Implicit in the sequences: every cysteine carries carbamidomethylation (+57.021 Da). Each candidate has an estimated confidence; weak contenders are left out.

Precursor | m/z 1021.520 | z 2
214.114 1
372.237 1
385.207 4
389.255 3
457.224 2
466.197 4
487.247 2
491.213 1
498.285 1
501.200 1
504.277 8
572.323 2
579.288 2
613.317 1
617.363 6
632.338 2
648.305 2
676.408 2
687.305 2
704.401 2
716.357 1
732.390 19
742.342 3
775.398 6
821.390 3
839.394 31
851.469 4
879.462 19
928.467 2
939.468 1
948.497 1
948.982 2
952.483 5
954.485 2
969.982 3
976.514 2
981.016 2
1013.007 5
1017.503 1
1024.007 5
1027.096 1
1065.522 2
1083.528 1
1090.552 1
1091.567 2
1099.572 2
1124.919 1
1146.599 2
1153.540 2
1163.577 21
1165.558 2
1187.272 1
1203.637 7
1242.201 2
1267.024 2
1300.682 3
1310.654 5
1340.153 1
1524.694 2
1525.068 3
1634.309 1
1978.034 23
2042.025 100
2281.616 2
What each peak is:
| m/z | ion |
|---|---|
| 389.26 | b3 |
| 466.20 | y4 |
| 487.25 | b4-NH3 |
| 491.21 | int(DLDF) |
| 504.28 | b4 |
| 579.29 | y5 |
| 617.36 | b5 |
| 704.40 | a6 |
| 732.39 | b6 |
| 742.34 | y6 |
| 775.40 | y7-CH4SO |
| 821.39 | y7-H2O |
| 839.39 | y7 |
| 851.47 | a7 |
| 879.46 | b7 |
| 939.47 | b16-H2O++ |
| 952.48 | y8 |
| 976.51 | b8 |
| 1013.01 | p-NH3++ |
| 1090.55 | b9 |
| 1099.57 | y10-CH4SO |
| 1163.58 | y10 |
| 1203.64 | b10 |
| 1300.68 | b11 |
| 1310.65 | y11 |
| 2042.03 | p |
Ranked matches:
* FKLDLDFPNLPYLM[Oxidation]DGK - confident
Mods: oxidation on M14
Elemental formula: C96H144N20O27S
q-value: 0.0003
From protein: Glutathione S-transferase Mu 5 (Gstm5, P48774)
Position in protein: 54-70
Observed mass: 2041.025 Da

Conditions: The biological material was derived from Mus musculus. The sample: material: sperm from caudal epididymis; time: 8 weeks old; multiplexed genotypes: Tmem232 knockout and wild type. Cleavage enzyme: trypsin. Mass spectrometer: timsTOF Pro. Fragment peaks have been charge-reduced to 1+ wherever their charge could be determined.